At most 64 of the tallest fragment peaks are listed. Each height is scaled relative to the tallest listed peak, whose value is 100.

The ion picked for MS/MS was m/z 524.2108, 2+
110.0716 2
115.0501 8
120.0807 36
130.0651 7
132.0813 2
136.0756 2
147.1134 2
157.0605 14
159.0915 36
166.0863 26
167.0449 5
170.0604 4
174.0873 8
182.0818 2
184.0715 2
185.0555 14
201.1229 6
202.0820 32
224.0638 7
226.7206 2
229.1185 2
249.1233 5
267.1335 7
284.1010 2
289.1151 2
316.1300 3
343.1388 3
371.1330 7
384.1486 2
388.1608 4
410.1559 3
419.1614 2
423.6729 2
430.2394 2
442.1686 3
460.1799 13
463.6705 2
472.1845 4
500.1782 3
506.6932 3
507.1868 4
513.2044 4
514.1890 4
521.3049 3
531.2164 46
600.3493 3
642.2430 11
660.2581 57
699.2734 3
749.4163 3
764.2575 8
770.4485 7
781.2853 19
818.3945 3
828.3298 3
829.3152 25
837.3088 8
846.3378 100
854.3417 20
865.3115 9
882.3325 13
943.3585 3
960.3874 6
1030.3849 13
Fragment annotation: no ion series assigned
Candidate: no confident match

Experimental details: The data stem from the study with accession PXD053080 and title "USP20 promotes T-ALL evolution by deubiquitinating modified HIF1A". Sampled organism(s): Homo sapiens. The sample: material: cell lysate immunoprecipitate; genotype: USP20-Flag overexpression; treatment: anti-Flag (USP20-Flag) pull-down. The proteins underwent trypsin digestion. Spectrometer: Orbitrap Exploris 480. Peaks come from MaxQuant's processed lists, in which most multiply charged fragments are given as 1+.